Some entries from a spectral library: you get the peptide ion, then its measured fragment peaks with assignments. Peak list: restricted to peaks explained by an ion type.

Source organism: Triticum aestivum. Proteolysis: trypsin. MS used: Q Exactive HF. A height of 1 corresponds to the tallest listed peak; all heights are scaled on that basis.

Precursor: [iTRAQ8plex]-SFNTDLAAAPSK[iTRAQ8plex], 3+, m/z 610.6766
<143.081, 0.04> (int AA)
<157.097, 0.03> (int PS-CO)
<185.091, 0.04> (int PS)
<185.128, 0.03> (int LA)
<217.081, 0.05> (int TD)
<262.118, 0.03> (int FN)
<305.209, 0.08> (tag ion)
<318.203, 0.25> (y3++)
<392.240, 0.12> (b1)
<451.314, 0.27> (y1)
<538.346, 0.24> (y2)
<539.308, 0.08> (b2)
<617.387, 0.03> (y3-H2O)
<635.398, 0.65> (y3)
<653.351, 0.14> (b3)
<706.436, 0.11> (y4)
<736.388, 0.02> (b4-H2O)
<754.397, 0.05> (b4)
<777.473, 0.08> (y5)
<848.511, 0.02> (y6)
<851.415, 0.03> (b5-H2O)
<852.403, 0.03> (b5-NH3)
<869.425, 1.00> (b5)
<982.508, 0.20> (b6)
<1053.546, 0.15> (b7)
<1124.587, 0.06> (b8)
<1195.610, 0.04> (b9)
Confidence: 0.99

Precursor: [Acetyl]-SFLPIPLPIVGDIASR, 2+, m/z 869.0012
<158.092, 0.05> (y1-NH3)
<175.118, 0.15> (y1)
<183.149, 0.79> (int LP-CO)
<185.129, 0.03> (int IA)
<211.144, 0.49> (int LP)
<249.122, 0.03> (a2)
<259.107, 0.86> (b2-H2O)
<277.118, 0.38> (b2)
<308.196, 0.11> (int PIP)
<310.212, 0.09> (int PIV)
<316.162, 0.03> (y3-NH3)
<357.177, 0.03> (int GDIA)
<362.207, 0.13> (a3)
<390.202, 0.40> (b3)
<421.279, 0.07> (int LPIP)
<446.272, 0.30> (y4)
<464.268, 0.15> (y9++)
<482.258, 0.09> (int PIVGD)
<487.253, 0.07> (b4)
<520.349, 0.04> (int PLPIV)
<561.300, 0.03> (y5)
<595.344, 0.03> (int PIVGDI)
<600.337, 0.03> (b5)
<618.318, 0.16> (y6)
<717.388, 0.23> (y7)
<927.523, 0.52> (y9)
<1120.636, 0.04> (y11-NH3)
<1137.660, 1.00> (y11)
<1250.738, 0.05> (y12)
<1251.742, 0.07> (y12 isotope)
<1347.797, 0.65> (y13)
Confidence: 0.99

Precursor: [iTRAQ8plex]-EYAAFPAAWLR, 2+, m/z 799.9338
<136.075, 0.25> (immonium Y)
<141.102, 0.12> (int PA-CO)
<158.092, 0.11> (y1-NH3)
<159.091, 0.31> (immonium W)
<169.097, 0.13> (int PA)
<175.118, 0.63> (y1)
<207.112, 0.11> (int YA-CO)
<235.107, 0.08> (int YA)
<240.134, 0.35> (int PAA)
<258.123, 0.10> (int AW)
<271.176, 0.17> (y2-NH3)
<288.203, 0.10> (y2)
<305.210, 0.09> (tag ion)
<406.258, 0.14> (a1)
<426.212, 0.14> (int PAAW)
<434.251, 1.00> (b1)
<457.254, 0.12> (y3-NH3)
<474.282, 0.07> (y3)
<539.297, 0.11> (int PAAWL)
<545.318, 0.09> (y4)
<569.320, 0.18> (a2)
<597.315, 0.39> (b2)
<668.351, 0.45> (b3)
<696.381, 0.20> (y6-NH3)
<713.408, 0.63> (y6)
<739.388, 0.52> (b4)
<790.926, 0.08> (parent-H2O++)
<858.461, 0.08> (a5)
<860.476, 0.30> (y7)
<886.456, 0.44> (b5)
<931.513, 0.47> (y8)
<1002.549, 0.53> (y9)
<1054.542, 0.08> (b7)
<1125.583, 0.12> (b8)
<1165.613, 0.99> (y10)
Confidence: 0.99

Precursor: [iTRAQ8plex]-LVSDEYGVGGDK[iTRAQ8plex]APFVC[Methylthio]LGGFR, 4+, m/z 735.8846
<102.055, 0.30> (immonium E)
<136.075, 1.00> (immonium Y)
<175.118, 0.52> (y1)
<305.210, 0.32> (tag ion)
<418.294, 0.62> (b1)
<436.228, 0.19> (y4)
<517.360, 0.40> (b2)
<662.375, 0.14> (int GGDK[iTRAQ8plex])
<698.309, 0.28> (y6)
<719.413, 0.54> (b4)
<797.379, 0.26> (y7)
<848.462, 0.77> (b5)
<887.454, 0.36> (y14++)
<944.444, 0.16> (y8)
<965.500, 0.15> (y16++)
<1041.497, 0.72> (y9)
<1068.545, 0.54> (b7)
Confidence: 0.99